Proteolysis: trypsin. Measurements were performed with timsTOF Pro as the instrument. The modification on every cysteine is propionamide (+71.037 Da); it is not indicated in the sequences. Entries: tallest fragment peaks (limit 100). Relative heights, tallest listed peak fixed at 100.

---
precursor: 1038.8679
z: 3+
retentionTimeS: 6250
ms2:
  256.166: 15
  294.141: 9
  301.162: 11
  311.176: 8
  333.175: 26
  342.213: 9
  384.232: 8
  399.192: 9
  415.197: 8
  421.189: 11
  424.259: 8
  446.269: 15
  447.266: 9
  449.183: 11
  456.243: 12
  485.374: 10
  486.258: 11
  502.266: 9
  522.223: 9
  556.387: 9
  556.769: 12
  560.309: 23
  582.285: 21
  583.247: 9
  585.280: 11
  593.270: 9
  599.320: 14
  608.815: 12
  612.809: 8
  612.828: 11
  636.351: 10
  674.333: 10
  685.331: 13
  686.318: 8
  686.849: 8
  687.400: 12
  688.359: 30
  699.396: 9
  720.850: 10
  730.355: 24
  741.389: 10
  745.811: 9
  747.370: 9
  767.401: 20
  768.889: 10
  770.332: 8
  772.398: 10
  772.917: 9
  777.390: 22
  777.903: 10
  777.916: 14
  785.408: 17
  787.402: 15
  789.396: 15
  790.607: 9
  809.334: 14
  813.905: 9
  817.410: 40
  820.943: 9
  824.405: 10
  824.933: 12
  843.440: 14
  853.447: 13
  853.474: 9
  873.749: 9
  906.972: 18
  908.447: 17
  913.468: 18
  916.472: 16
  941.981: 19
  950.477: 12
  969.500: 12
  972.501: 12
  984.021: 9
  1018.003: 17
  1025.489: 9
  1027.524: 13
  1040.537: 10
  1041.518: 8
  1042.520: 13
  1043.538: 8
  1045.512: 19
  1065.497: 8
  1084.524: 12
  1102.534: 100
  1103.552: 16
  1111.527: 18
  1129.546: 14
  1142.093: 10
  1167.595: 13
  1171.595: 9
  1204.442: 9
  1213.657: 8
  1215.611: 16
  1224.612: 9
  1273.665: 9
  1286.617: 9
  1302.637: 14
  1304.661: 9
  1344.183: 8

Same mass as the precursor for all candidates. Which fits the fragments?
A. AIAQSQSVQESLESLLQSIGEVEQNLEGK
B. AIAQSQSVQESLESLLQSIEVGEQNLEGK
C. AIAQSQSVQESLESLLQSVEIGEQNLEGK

A - AIAQSQSVQESLESLLQSIGEVEQNLEGK.

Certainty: almost certain
Marked peaks: 1102.534: y(10); 817.410: y(7); 688.359: y(6); 333.175: y(3); 560.309: y(5); 582.285: b(6)-17; 767.401: b(8)-18; 1045.512: y(9); 1111.527: b(11)-18; 913.468: b(9); 785.408: b(8); 916.472: y(8); 1215.611: y(11); 446.269: y(4); 256.166: b(3); 1129.546: b(11); 1302.637: y(12); 599.320: b(6); 1042.520: b(10); 1027.524: y(9)-18; 1084.524: y(10)-18; 772.398: y(14)^2; 1025.489: b(10)-17; 1224.612: b(12)-18